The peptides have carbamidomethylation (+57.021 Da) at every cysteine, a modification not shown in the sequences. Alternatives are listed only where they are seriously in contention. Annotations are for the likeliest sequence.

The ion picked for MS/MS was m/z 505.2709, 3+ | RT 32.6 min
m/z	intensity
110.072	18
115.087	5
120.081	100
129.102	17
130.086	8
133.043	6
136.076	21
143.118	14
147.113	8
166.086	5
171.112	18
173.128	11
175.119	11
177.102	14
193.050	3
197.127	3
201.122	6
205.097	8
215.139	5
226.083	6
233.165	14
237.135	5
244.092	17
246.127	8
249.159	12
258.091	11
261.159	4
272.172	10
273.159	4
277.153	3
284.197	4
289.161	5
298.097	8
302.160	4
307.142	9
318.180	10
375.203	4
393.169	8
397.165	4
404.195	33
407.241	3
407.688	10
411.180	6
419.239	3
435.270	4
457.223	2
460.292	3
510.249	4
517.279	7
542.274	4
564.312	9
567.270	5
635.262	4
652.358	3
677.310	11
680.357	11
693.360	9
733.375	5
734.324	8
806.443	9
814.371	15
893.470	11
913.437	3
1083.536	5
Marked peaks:
* 147.113 = y1
* 307.142 = y2
* 404.195 = y3
* 517.279 = y4
* 677.310 = y5
* 814.371 = y6
* 407.688 = y6(2+)
* 913.437 = y7
* 457.223 = y7(2+)
* 1083.536 = y9
* 542.274 = y9(2+)
* 171.112 = b2
* 318.180 = b3
* 129.102 = y1-18
* 130.086 = y1-17
* 143.118 = a2
* 177.102 = int. GF-28
* 205.097 = int. GF
* 233.165 = int. FL-28
* 237.135 = int. VH
* 258.091 = int. PC
* 261.159 = int. FL
* 284.197 = int. LGL
* 298.097 = int. HC
* 375.203 = int. GFLG
* 397.165 = int. VHC
* 407.241 = int. GLVH
* 411.180 = int. HCL
* 510.249 = int. LVHC
* 110.072 = imm. H
* 120.081 = imm. F
* 133.043 = imm. C(cam)
Sequences that fit: {"LGFLGLVHCLPCK": "99%"}
Chemical formula: C69H112N18O16S2 | Calculated mass: 1512.7945 Da | Precursor error: -2.4 ppm | Cleavages seen: 10 of 12 | Source protein: Follistatin-related protein 3 (FSTL3, O95633) | Position in protein: 84-96 | Organism: Homo sapiens | Measured neutral mass: 1512.791 Da | Cleavage: one end was not made by the enzyme | Order not fixed by the main ion series: L1-G2, G5-L6

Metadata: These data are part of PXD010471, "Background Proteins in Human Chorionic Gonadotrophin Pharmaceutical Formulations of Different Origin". Source species: Homo sapiens. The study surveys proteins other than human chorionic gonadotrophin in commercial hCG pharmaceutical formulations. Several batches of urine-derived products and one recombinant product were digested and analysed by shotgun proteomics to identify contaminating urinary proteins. Formulations dissolved in 50 mM TEAB, reduced with DTT, alkylated with iodoacetamide, trypsin-digested overnight; LC-MS/MS on a Q Exactive. The enzyme used for digestion was trypsin. Peptides were fragmented with HCD and the spectra were recorded on Q Exactive.